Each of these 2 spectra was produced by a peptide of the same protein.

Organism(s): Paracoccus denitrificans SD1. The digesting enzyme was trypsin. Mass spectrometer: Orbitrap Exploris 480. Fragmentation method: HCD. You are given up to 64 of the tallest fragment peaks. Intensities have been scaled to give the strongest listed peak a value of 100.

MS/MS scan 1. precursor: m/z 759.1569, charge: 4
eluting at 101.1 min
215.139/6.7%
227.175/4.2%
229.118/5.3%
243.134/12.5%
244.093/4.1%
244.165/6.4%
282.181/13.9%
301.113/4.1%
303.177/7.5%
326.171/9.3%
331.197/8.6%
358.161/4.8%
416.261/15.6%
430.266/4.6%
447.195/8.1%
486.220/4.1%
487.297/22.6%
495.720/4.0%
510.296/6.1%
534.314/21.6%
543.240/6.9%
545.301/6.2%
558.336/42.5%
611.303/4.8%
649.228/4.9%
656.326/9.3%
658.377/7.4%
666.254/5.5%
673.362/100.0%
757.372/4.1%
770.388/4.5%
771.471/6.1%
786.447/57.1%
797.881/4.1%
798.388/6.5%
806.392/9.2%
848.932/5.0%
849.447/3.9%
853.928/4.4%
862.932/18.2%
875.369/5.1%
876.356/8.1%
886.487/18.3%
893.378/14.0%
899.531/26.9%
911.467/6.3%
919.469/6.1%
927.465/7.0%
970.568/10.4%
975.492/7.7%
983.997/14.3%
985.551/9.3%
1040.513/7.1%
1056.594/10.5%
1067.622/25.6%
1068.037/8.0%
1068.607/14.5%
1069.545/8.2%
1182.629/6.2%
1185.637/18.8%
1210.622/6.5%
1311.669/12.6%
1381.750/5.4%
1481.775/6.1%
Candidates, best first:
1. LEDQGITGLGNVHYNLLEPALIDAAIQR: 0.99
Fragment annotation: y6 673.362; y7 786.447; y5 558.336; y8 899.531; y10 1067.622; y4 487.297; y10^2 534.314; b16^2 862.932; y3 416.261; b18^2 983.997; int PAL 282.181; b2 243.134; y9 970.568; b6 656.326; b15^2 806.392; b20^2 1068.037; b18-NH3^2 975.492; y2 303.177; b5 543.240; a2 215.139; b15-NH3^2 M+1 798.388; int PALID 510.296; b17^2 919.469; int ID 229.118; b3 358.161; b16-H2O^2 853.928; int LL 227.175; b4 486.220; b7 757.372; b15-NH3^2 797.881; int DQ 244.093; int DQG 301.113

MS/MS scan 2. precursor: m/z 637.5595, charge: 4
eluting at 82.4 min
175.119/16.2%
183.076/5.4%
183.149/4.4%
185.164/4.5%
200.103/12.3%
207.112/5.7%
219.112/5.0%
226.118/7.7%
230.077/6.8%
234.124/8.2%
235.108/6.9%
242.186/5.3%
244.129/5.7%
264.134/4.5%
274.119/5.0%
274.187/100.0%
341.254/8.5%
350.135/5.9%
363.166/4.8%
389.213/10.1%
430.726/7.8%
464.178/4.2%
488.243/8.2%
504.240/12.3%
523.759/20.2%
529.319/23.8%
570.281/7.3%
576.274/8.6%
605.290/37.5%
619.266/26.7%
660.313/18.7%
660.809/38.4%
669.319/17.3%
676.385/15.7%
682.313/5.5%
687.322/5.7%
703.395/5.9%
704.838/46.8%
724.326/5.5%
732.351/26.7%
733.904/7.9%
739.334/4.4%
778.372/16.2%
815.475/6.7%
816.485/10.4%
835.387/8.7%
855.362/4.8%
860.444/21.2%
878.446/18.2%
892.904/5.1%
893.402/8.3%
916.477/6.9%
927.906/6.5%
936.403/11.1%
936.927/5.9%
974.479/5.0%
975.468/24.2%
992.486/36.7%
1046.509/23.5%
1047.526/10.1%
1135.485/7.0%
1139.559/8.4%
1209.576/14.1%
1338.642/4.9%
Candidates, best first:
1. KLVGMFSDNFAQYADKIDDDVR: 0.99
Fragment annotation: y2 274.187; y12^2 704.838; y11-NH3^2 660.809; y10^2 605.290; b9 992.486; y6 732.351; y5 619.266; y8 975.468; b5 529.319; y9 1046.509; y7 860.444; y9^2 523.759; y11-H2O^2 660.313; b8 878.446; y11^2 669.319; y13^2 778.372; y1 175.119; b6 676.385; y10 1209.576; int AQ 200.103; y4 504.240; y3 389.213; y14^2 835.387; b3 341.254; b10 1139.559; y15^2 M+1 893.402; y8^2 488.243; y7^2 430.726; b10^2 570.281; int FS 235.108; int DN 230.077; y16-NH3^2 927.906; int FSD 350.135; int FS-CO 207.112; int DK 244.129; b2 242.186; y15^2 892.904; b9-H2O 974.479; int FA 219.112; b12 1338.642; int AQY 363.166; int FSDN 464.178

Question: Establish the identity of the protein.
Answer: Phosphoenolpyruvate carboxykinase (ATP) (pckA, A1B5Z2).

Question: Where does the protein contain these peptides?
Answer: LEDQGITGLGNVHYNLLEPALIDAAIQR (12-39), KLVGMFSDNFAQYADKIDDDVR (506-527).

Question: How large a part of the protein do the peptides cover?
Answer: 50 out of 532 residues (9%).